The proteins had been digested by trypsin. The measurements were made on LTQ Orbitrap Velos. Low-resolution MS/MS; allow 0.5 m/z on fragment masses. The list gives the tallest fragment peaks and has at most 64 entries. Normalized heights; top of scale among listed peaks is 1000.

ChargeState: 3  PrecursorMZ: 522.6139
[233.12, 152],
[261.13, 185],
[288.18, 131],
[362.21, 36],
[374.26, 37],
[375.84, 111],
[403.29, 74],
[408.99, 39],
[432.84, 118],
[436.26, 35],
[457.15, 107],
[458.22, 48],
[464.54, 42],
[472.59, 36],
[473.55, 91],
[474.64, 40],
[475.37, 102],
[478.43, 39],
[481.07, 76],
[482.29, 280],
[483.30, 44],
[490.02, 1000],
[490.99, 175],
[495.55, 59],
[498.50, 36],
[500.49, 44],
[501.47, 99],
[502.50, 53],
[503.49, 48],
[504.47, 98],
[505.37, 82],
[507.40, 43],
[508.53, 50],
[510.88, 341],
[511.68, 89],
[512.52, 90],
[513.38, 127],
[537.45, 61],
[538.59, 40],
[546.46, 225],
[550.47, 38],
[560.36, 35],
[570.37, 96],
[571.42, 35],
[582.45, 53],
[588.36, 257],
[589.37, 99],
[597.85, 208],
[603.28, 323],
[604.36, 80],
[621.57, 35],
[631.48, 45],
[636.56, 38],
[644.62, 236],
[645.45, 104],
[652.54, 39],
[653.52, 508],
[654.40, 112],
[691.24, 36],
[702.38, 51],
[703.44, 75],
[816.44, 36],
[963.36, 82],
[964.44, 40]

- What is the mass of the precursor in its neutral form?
  Mass (neutral) 1564.820 Da, computed as (m/z − 1.00728) × 3.

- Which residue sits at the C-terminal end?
  R (arginine).

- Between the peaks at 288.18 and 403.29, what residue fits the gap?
  Observed difference: 115.11. Matching residue: aspartate (D). Residue mass: 115.03.

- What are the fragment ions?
  288.18 is y(2); 403.29 is y(3); 603.28 is y(5); 375.84 is y(6)²⁺; 432.84 is y(7)²⁺; 490.02 is y(8)²⁺; 546.46 is y(9)²⁺; 653.52 is y(11)²⁺; 261.13 is b(2); 362.21 is b(3); 475.37 is b(4); 588.36 is b(5); 702.38 is b(6); 816.44 is b(7); 963.36 is b(8); 482.29 is b(8)²⁺; 582.45 is b(10)²⁺; 570.37 is b(5)-H2O; 233.12 is a(2); 560.36 is a(5); 571.42 is b(5)-H2O isotope; 589.37 is b(5) isotope; 604.36 is y(5) isotope; 964.44 is b(8) isotope

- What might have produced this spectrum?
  {"FITIINNM[Oxidation]LSDIR": "99%"}